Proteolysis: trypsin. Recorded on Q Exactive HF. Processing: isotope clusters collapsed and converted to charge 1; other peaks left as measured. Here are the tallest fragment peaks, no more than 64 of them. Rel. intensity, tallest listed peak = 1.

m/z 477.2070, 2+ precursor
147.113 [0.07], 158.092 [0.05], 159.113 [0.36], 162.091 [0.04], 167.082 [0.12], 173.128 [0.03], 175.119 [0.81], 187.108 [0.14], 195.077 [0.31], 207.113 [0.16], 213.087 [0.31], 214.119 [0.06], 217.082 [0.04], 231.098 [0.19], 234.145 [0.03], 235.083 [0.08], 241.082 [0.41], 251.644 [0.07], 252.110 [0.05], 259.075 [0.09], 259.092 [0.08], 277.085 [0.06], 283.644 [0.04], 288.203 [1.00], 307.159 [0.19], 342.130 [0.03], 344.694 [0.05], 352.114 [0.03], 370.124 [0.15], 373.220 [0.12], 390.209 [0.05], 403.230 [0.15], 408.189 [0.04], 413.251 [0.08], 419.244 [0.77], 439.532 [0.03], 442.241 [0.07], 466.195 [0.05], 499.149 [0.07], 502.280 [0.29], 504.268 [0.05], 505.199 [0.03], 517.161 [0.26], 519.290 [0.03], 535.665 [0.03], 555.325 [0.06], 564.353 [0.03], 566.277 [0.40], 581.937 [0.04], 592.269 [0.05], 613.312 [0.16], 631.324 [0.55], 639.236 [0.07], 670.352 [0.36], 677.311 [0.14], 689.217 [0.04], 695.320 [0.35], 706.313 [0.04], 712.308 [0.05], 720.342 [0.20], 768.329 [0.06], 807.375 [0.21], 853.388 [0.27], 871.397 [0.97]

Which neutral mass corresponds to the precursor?
(m/z − 1.00728) × 2 = 952.399 Da.

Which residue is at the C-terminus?
Arginine, R.

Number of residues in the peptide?
It has 7 residues.

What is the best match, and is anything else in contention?
EEEM(ox)MIR, 99%

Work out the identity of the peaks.
158.092 (y1-17), 175.119 (y1), 231.098 (a2), 241.082 (b2-18), 251.644 (y4-64^2+), 259.075 (int. EM(ox)-18), 259.092 (b2), 277.085 (int. EM(ox)), 283.644 (y4^2+), 288.203 (y2), 370.124 (b3-18), 419.244 (y3), 502.280 (y4-64), 517.161 (b4-18), 566.277 (y4), 631.324 (y5-64), 677.311 (y5-18), 695.320 (y5)

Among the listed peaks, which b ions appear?
b2.

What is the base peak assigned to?
The signal at m/z 288.203 corresponds to y2, namely the last 2 residues (IR), charge 1+.

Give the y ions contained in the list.
y1, y2, y3, y4 and y5.

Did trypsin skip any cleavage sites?
Count: 0.